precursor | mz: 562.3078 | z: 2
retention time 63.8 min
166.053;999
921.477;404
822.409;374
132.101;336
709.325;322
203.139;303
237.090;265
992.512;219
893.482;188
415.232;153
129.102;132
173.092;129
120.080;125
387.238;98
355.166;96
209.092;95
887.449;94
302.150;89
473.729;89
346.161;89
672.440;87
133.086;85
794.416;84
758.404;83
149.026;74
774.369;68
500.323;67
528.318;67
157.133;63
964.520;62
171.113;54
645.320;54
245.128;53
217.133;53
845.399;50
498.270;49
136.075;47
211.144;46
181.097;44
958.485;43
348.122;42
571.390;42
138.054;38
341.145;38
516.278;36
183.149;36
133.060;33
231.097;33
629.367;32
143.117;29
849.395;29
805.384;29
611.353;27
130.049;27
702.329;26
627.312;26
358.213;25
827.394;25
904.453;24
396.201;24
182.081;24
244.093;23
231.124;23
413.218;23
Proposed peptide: (pyro)-QPDQTRIVAL (high, 99%)
Mods: cyclisation to pyroglutamate on the N-terminus; Chemical formula: C49H82N14O16; Monoisotopic mass: 1122.6033 Da; Bonds covered: 7 of 9; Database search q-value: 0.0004; Protein match: rRNA 2'-O-methyltransferase fibrillarin (FBL, P22087); Protein positions: 239-248; Observed mass: 1122.601 Da; Order taken from the database: Q1-P2, D3-Q4
Peak labels:
132.10  y1
181.10  a2
203.14  y2
209.09  b2
341.15  internal PDQ
346.16  b6-H2O^2
355.17  b6^2
571.39  y5
672.44  y6
709.33  b6
794.42  a7
805.38  b7-NH3
822.41  b7
893.48  a8
904.45  b8-NH3
921.48  b8
964.52  a9
992.51  b9

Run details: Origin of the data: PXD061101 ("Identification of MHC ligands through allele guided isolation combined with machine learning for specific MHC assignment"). Sample: Homo sapiens. Experimental condition: strain: LP-1; material: cell line MHC class I immunopeptides; extract: 50% acetonitrile C18 elution. Data were acquired on peptides that had not been treated with a protease. Acquired on Q Exactive with HCD.